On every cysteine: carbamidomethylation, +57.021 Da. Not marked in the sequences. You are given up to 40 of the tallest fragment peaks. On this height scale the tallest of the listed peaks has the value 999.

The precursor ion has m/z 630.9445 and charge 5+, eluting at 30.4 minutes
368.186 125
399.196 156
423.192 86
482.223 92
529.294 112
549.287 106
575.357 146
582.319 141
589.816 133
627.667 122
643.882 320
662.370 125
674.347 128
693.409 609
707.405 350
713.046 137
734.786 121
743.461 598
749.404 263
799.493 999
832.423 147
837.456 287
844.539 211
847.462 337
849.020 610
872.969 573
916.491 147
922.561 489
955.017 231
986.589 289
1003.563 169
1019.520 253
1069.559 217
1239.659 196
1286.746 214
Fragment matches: y5 575.357, y8 844.539, y12 1286.746, y12++ 643.882, y13++ 693.409, y15++ 799.493, y16++ 849.020, y17++ 922.561, y19++ 986.589, b4-H2O 368.186
Call: NLASYTPSVDMGAFVIVVNAEKVAVSGKKR
Confidence: 0.90
Other contenders: none
Formula: C140H232N38O42S; Bonds covered: 8 of 29; Taxon: Arabidopsis thaliana; Measured neutral mass: 3149.686 Da; Order not shown by the fragments: N1-M11, G12-A13, I16-V17, N19-K22, V23-V25, S26-R30

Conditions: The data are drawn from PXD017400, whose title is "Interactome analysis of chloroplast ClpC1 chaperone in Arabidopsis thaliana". In terms of species, the sample is from Arabidopsis thaliana. enzyme=trypsin. The mass spectrometer was Q Exactive.